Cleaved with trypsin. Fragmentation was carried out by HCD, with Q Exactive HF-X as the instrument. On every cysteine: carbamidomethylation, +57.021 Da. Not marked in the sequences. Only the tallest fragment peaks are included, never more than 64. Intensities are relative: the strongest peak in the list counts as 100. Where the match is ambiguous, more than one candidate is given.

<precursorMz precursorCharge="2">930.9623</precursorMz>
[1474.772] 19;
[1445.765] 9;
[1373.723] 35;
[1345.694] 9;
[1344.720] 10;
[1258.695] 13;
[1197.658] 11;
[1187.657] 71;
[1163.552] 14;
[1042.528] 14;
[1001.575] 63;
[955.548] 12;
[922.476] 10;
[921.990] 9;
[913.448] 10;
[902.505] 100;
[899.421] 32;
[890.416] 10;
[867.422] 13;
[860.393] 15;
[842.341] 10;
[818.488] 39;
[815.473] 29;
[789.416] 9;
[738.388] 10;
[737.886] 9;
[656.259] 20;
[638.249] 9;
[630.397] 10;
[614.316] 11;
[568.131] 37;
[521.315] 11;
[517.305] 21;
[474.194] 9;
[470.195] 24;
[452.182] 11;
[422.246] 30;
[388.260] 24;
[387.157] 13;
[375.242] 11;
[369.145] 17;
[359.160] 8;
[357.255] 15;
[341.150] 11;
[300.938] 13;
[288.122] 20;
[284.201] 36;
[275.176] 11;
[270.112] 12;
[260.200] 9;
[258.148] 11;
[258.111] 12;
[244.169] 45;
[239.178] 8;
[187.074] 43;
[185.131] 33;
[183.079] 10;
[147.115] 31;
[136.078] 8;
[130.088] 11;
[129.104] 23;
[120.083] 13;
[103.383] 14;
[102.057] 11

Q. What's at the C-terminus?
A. Residue: lysine (K).

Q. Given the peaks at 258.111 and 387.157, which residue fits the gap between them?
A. Taking the difference yields 129.046, in agreement with glutamate (E), residue mass 129.043.

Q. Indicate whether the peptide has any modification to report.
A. Yes, deamidation on N6.

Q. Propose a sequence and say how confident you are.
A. EAGETN(+0.98)AWVSGQIEGALK, 99%

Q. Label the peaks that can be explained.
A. 902.505 -> y9 | 1187.657 -> y11 | 1001.575 -> y10 | 187.074 -> int GE | 1373.723 -> y13 | 185.131 -> int AL | 147.115 -> y1 | 815.473 -> y8 | 470.195 -> b5-H2O | 388.260 -> y4 | 129.104 -> y1-H2O | 517.305 -> y5 | 288.122 -> int GET | 656.259 -> b7-H2O | 1474.772 -> y14 | 369.145 -> b4-H2O | 1258.695 -> y12 | 387.157 -> b4 | 258.111 -> b3 | 270.112 -> int GET-H2O | 130.088 -> y1-NH3 | 102.057 -> a1 | 842.341 -> b8-H2O | 738.388 -> y14(2+) isotope | 183.079 -> b2-H2O | 737.886 -> y14(2+) | 260.200 -> y2 | 359.160 -> a4

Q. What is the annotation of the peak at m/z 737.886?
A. The peak at m/z 737.886 belongs to y14(2+), i.e. the last 14 residues (TNAWVSGQIEGALK), charge 2+.

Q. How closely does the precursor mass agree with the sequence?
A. The computed m/z is 930.9523; the error is therefore +10.7 ppm.

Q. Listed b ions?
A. b3 and b4.